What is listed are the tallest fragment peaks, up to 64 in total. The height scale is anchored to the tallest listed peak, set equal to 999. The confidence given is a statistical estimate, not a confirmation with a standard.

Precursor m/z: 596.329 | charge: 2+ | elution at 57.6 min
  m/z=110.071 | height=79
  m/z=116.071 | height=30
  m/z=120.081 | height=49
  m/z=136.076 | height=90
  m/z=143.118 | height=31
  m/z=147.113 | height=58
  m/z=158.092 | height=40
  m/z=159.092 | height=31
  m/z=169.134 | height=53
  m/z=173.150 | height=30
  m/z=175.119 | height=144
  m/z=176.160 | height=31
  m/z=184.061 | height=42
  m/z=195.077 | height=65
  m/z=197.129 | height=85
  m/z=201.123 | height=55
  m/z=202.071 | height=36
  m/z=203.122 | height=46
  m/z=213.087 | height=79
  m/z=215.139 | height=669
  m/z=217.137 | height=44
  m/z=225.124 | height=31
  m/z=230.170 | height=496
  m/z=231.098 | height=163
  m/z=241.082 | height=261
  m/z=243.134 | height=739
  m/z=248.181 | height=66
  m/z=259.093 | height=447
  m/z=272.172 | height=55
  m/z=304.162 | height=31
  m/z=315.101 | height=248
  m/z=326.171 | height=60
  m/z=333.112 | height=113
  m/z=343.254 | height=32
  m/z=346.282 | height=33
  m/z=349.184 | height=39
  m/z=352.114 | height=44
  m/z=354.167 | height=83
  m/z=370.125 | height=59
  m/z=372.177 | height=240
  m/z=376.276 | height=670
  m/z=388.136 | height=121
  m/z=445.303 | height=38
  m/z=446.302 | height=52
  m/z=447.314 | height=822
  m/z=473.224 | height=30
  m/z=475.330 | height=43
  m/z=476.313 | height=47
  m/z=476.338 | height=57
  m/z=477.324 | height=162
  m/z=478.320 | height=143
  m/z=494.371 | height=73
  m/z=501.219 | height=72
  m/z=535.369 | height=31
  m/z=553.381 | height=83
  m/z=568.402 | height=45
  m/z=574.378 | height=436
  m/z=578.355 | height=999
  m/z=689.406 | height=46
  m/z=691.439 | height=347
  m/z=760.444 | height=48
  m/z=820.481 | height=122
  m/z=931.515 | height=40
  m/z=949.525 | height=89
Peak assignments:
  215.139 a2
  225.124 b2-H2O
  230.170 tag ion
  231.098 internal-EE-CO
  241.082 internal-EE-H2O
  243.134 b2
  259.093 internal-EE
  354.167 b3-H2O
  370.125 internal-EEE-H2O
  372.177 b3
  376.276 y1
  388.136 internal-EEE
  447.314 y2
  473.224 a4
  501.219 b4
  578.355 y3
  691.439 y4
  820.481 y5
  931.515 y6-H2O
  949.525 y6
Interpretation: LEEEIMAK[+229.1629] - high
Modifications: a TMT 6/10/11-plex tag on K8
Elemental formula: C49[13C]4H91N10[15N]O17S
Calculated monoisotopic mass: 1190.6420 Da
Intensity explained: 67%
Cleavages seen: 6 of 7
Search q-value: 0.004

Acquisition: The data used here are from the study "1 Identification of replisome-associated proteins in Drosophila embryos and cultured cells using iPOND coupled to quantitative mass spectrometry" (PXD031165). Biological source: Drosophila melanogaster. Sample details: extract: iPOND streptavidin pull-down of EdU-labelled nascent chromatin; multiplexed conditions: EdU pulse and thymidine chase replicates. Digestion of the proteins employed trypsin. Fragmentation type: HCD.